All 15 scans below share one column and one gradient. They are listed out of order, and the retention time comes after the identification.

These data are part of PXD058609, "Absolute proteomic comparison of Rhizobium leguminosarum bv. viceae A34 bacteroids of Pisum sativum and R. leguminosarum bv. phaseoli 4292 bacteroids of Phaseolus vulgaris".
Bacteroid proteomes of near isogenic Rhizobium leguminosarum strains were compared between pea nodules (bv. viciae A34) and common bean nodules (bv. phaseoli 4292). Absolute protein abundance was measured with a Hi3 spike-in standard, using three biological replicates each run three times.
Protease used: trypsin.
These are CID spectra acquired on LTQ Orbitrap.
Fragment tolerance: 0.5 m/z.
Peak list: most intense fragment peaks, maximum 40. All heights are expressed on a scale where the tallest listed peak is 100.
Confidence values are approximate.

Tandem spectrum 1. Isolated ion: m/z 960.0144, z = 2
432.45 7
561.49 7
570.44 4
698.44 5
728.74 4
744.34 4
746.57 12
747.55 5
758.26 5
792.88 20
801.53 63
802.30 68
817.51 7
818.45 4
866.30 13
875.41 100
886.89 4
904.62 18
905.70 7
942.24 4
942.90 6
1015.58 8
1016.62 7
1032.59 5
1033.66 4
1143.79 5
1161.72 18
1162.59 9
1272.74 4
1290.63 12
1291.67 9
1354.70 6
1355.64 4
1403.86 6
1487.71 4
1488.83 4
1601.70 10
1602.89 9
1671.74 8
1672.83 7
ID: AVFPTLEEQSAGKEAITK, 99%
Fragment annotation: 432.45 y(4), 561.49 y(5), 746.57 y(7), 817.51 y(8), 904.62 y(9), 1032.59 y(10), 1161.72 y(11), 1290.63 y(12), 1403.86 y(13), 1601.70 y(15), 801.53 y(15)²⁺, 875.41 y(16)²⁺, 1143.79 y(11)-H2O, 1272.74 y(12)-H2O, 866.30 y(16)-H2O²⁺, 747.55 y(7) isotope, 818.45 y(8) isotope, 905.70 y(9) isotope, 1033.66 y(10) isotope, 1162.59 y(11) isotope, 1291.67 y(12) isotope, 1602.89 y(15) isotope
Retention time: 59.2 min

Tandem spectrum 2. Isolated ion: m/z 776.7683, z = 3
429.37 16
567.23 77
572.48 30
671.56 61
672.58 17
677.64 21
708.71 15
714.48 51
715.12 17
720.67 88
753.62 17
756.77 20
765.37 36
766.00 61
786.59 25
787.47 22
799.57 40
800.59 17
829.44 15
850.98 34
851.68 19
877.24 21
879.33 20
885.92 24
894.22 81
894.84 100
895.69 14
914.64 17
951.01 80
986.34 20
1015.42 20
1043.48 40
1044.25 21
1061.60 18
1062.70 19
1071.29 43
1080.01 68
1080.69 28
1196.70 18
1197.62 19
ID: AVEEISKPVKDAFDKVLTNPK, 99%
Fragment annotation: 572.48 y(5), 671.56 y(6), 799.57 y(7), 914.64 y(8), 1061.60 y(9), 567.23 y(10)²⁺, 786.59 y(14)²⁺, 850.98 y(15)²⁺, 894.22 y(16)²⁺, 951.01 y(17)²⁺, 1015.42 y(18)²⁺, 1080.01 y(19)²⁺, 429.37 b(4), 1196.70 b(11), 765.37 b(14)²⁺, 829.44 b(15)²⁺, 879.33 b(16)²⁺, 986.34 b(18)²⁺, 1043.48 b(19)²⁺, 756.77 b(14)-H2O²⁺, 672.58 y(6) isotope, 800.59 y(7) isotope
Retention time: 65.4 min

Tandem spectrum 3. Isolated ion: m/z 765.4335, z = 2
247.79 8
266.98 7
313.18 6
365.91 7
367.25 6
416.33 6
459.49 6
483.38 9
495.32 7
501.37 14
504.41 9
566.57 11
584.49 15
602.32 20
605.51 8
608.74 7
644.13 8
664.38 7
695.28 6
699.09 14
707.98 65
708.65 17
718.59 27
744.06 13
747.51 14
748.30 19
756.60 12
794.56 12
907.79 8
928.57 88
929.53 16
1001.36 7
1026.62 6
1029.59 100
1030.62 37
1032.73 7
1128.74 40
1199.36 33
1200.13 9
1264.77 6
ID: DSKAVTPILTTQQK, 99%
Fragment annotation: 504.41 y(4), 605.51 y(5), 718.59 y(6), 416.33 y(7)²⁺, 928.57 y(8), 1029.59 y(9), 1128.74 y(10), 664.38 y(12)²⁺, 707.98 y(13)²⁺, 501.37 b(5), 602.32 b(6), 1026.62 b(10), 313.18 b(3)-H2O, 483.38 b(5)-H2O, 584.49 b(6)-H2O, 794.56 b(8)-H2O, 907.79 b(9)-H2O, 699.09 y(13)-H2O²⁺ or b(7), 756.60 parent-H2O²⁺, 929.53 y(8) isotope, 1030.62 y(9) isotope
Retention time: 46.4 min

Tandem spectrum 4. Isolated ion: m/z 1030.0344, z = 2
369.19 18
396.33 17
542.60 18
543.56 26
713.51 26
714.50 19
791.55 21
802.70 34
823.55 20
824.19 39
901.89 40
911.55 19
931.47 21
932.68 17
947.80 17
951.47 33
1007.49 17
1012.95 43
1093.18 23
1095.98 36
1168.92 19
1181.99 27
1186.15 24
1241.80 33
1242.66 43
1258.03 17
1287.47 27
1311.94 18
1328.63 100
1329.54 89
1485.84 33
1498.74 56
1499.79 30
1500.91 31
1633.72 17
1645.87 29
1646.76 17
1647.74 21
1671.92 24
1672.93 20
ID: TGVGVFGLSFYENNADKLK, 99%
Fragment annotation: 802.70 y(7), 931.47 y(8), 1241.80 y(10), 1328.63 y(11), 1498.74 y(13), 1645.87 y(14), 823.55 y(14)²⁺, 901.89 y(16)²⁺, 951.47 y(17)²⁺, 1485.84 b(14), 1671.92 b(16), 396.33 b(5)-H2O, 543.56 b(6)-H2O, 713.51 b(8)-H2O, 1329.54 y(11) isotope, 1499.79 y(13) isotope, 1646.76 y(14) isotope, 1672.93 b(16) isotope
Retention time: 131.2 min

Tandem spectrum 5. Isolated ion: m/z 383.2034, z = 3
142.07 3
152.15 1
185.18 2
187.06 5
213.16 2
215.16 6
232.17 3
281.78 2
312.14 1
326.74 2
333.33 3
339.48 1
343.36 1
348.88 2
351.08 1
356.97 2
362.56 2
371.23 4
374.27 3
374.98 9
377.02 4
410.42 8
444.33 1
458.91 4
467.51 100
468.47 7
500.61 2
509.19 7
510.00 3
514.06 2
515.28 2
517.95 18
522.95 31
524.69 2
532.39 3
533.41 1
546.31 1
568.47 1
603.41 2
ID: LTNAADC[Carbamidomethyl]VKR, 99%
Fragment annotation: 374.98 y(6)²⁺, 410.42 y(7)²⁺, 467.51 y(8)²⁺, 517.95 y(9)²⁺, 215.16 b(2), 187.06 a(2)
Retention time: 30.3 min

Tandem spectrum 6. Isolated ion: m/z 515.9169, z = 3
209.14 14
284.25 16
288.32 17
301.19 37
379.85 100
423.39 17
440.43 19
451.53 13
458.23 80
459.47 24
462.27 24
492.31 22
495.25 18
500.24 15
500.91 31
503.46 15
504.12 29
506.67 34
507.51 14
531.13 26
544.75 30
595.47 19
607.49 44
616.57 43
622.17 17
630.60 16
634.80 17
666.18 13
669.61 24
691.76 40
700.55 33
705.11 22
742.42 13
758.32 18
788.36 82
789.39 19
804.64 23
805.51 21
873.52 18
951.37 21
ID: HADVSYDYHPTLK, 99%
Fragment annotation: 458.23 y(4), 595.47 y(5), 758.32 y(6), 379.85 y(6)²⁺, 873.52 y(7), 669.61 y(11)²⁺, 705.11 y(12)²⁺, 209.14 b(2), 423.39 b(4), 788.36 b(7), 951.37 b(8), 544.75 b(9)²⁺, 700.55 b(12)²⁺, 492.31 b(5)-H2O, 634.80 b(11)-H2O²⁺, 789.39 b(7) isotope
Retention time: 45.3 min

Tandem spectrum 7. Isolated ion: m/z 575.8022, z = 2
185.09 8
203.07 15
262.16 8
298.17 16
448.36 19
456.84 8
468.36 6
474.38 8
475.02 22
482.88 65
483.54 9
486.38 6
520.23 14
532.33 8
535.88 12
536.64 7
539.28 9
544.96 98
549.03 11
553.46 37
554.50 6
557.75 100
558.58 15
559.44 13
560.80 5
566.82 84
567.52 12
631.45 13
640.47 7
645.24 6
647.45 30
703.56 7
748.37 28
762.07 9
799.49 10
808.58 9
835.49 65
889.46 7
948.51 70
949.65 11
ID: TTLSTAQSVDK, 99%
Fragment annotation: 262.16 y(2), 448.36 y(4), 647.45 y(6), 748.37 y(7), 835.49 y(8), 948.51 y(9), 475.02 y(9)²⁺, 203.07 b(2), 703.56 b(7), 889.46 b(9), 185.09 b(2)-H2O, 298.17 b(3)-H2O, 486.38 b(5)-H2O, 566.82 parent-H2O²⁺, 949.65 y(9) isotope
Retention time: 35.6 min

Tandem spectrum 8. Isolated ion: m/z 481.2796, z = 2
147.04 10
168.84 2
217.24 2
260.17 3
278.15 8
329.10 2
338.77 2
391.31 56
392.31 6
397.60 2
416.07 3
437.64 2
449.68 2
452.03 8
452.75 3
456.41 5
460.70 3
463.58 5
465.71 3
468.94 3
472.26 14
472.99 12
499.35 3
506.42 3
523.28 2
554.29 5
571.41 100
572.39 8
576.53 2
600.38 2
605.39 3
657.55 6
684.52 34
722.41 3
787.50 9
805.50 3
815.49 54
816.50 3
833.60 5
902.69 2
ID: RSIVDLMK, 99%
Fragment annotation: 147.04 y(1), 278.15 y(2), 391.31 y(3), 506.42 y(4), 605.39 y(5), 805.50 y(7), 456.41 b(4), 571.41 b(5), 684.52 b(6), 815.49 b(7), 260.17 y(2)-H2O, 554.29 b(5)-NH3, 787.50 y(7)-H2O or a(7), 472.26 parent-H2O²⁺, 392.31 y(3) isotope, 572.39 b(5) isotope, 816.50 b(7) isotope
Retention time: 57.7 min

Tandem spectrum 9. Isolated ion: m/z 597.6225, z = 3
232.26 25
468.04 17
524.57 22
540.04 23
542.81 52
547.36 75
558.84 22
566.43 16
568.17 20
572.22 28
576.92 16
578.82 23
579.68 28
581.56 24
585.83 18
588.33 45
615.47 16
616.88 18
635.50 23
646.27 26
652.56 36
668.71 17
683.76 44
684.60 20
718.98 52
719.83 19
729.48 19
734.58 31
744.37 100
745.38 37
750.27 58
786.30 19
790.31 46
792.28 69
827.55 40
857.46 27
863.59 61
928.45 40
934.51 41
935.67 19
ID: HADAGYEIAIDC[Carbamidomethyl]AKEK, 99%
Fragment annotation: 635.50 y(5), 750.27 y(6), 863.59 y(7), 934.51 y(8), 468.04 y(8)²⁺, 524.57 y(9)²⁺, 734.58 y(13)²⁺, 792.28 y(14)²⁺, 827.55 y(15)²⁺, 744.37 b(7), 857.46 b(8), 928.45 b(9), 578.82 b(11)²⁺, 745.38 b(7) isotope, 935.67 y(8) isotope
Retention time: 48.5 min

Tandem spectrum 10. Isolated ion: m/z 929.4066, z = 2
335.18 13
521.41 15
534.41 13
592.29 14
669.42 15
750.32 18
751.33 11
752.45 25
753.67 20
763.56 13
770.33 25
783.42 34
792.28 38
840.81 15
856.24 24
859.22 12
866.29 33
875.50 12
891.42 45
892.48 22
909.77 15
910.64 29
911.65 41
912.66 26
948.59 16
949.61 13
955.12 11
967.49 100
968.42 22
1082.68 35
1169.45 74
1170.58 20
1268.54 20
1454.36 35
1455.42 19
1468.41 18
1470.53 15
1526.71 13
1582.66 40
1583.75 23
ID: FKGPC[Carbamidomethyl]VSDTNC[Carbamidomethyl]ASVC[Carbamidomethyl]R, 99%
Fragment annotation: 335.18 y(2), 521.41 y(4), 592.29 y(5), 752.45 y(6), 866.29 y(7), 967.49 y(8), 1082.68 y(9), 1169.45 y(10), 1268.54 y(11), 763.56 y(13)²⁺, 1582.66 y(14), 792.28 y(14)²⁺, 856.24 y(15)²⁺, 891.42 b(8), 669.42 b(12)²⁺, 892.48 b(8) isotope, 968.42 y(8) isotope, 1170.58 y(10) isotope, 1583.75 y(14) isotope
Retention time: 43.5 min

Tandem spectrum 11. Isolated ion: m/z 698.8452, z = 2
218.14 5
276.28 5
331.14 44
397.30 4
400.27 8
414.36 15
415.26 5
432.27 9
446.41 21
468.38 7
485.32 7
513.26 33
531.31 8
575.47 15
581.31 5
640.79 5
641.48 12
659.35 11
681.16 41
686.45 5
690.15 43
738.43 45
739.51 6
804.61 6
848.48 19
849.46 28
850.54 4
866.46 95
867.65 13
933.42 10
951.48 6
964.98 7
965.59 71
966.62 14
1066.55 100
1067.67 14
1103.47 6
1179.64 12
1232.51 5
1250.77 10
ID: C[Carbamidomethyl]GLTVQYEGLEK, 99%
Fragment annotation: 276.28 y(2), 446.41 y(4), 575.47 y(5), 738.43 y(6), 866.46 y(7), 965.59 y(8), 1066.55 y(9), 1179.64 y(10), 218.14 b(2), 331.14 b(3), 432.27 b(4), 531.31 b(5), 659.35 b(6), 951.48 b(8), 1250.77 b(11), 848.48 y(7)-H2O, 849.46 y(7)-NH3, 414.36 b(4)-H2O, 513.26 b(5)-H2O, 641.48 b(6)-H2O, 933.42 b(8)-H2O, 1103.47 b(10)-H2O, 1232.51 b(11)-H2O, 690.15 parent-H2O²⁺, 739.51 y(6) isotope, 850.54 y(7)-NH3 isotope, 867.65 y(7) isotope, 966.62 y(8) isotope, 1067.67 y(9) isotope
Retention time: 57.5 min

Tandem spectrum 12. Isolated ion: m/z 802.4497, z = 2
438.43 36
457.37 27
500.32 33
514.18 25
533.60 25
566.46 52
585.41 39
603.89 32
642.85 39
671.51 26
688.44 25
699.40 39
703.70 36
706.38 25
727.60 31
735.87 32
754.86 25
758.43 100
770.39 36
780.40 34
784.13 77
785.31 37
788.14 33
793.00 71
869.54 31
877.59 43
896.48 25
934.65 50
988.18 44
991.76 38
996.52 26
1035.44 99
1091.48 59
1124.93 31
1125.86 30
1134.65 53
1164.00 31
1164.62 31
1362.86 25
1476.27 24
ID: KIDIVTGAATTDLTGK, 99%
Fragment annotation: 533.60 y(5), 877.59 y(9), 934.65 y(10), 1035.44 y(11), 1134.65 y(12), 1362.86 y(14), 727.60 b(7), 869.54 b(9)
Retention time: 56.7 min

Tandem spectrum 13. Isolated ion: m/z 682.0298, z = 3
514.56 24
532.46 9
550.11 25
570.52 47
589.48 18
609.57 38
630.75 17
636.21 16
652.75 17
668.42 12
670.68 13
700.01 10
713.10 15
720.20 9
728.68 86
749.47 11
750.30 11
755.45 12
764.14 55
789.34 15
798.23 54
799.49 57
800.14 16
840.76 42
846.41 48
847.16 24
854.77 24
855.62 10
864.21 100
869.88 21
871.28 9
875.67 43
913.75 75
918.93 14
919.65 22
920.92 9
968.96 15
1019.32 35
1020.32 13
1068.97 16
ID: AFVEAAGQTAAPAMKLPGWK, 99%
Fragment annotation: 514.56 y(9)²⁺, 550.11 y(10)²⁺, 636.21 y(12)²⁺, 700.01 y(13)²⁺, 764.14 y(15)²⁺, 799.49 y(16)²⁺, 864.21 y(17)²⁺, 913.75 y(18)²⁺, 609.57 y(18)³⁺, 589.48 b(6), 875.67 b(9), 728.68 y(6) or y(14)²⁺
Retention time: 69.9 min

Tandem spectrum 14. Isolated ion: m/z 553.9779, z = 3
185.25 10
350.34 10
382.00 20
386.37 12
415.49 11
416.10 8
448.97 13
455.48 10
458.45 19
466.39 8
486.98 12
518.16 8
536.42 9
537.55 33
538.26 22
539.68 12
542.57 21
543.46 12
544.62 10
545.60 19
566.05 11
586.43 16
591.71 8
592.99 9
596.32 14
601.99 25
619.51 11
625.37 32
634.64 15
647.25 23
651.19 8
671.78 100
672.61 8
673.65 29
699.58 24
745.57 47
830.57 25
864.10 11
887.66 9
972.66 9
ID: AVTNPLAYMLQPITK, 99%
Fragment annotation: 458.45 y(4), 586.43 y(5), 699.58 y(6), 350.34 y(6)²⁺, 745.57 y(13)²⁺, 386.37 b(4), 596.32 b(6), 601.99 b(11)²⁺, 466.39 b(5)-NH3, 592.99 b(11)-H2O²⁺, 416.10 y(7)²⁺ or b(8)²⁺, 830.57 y(7) or b(8)
Retention time: 90.6 min

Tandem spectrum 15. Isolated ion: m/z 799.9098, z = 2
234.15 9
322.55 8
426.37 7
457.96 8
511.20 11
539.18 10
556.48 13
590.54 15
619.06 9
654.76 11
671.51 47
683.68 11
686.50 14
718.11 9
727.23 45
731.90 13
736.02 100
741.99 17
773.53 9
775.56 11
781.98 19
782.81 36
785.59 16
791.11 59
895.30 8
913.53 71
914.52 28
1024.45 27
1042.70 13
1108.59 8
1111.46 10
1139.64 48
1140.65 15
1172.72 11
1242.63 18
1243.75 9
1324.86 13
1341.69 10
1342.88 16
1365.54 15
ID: KEVAEEPAREPESK, 99%
Fragment annotation: 234.15 y(2), 913.53 y(8), 1042.70 y(9), 1242.63 y(11), 1341.69 y(12), 671.51 y(12)²⁺, 736.02 y(13)²⁺, 686.50 b(6), 1139.64 b(10), 619.06 b(11)²⁺, 1365.54 b(12), 683.68 b(12)²⁺, 895.30 y(8)-H2O, 539.18 b(5)-H2O, 727.23 b(13)²⁺ or y(13)-H2O²⁺, 791.11 parent-H2O²⁺, 914.52 y(8) isotope, 1140.65 b(10) isotope, 1243.75 y(11) isotope
Retention time: 26.3 min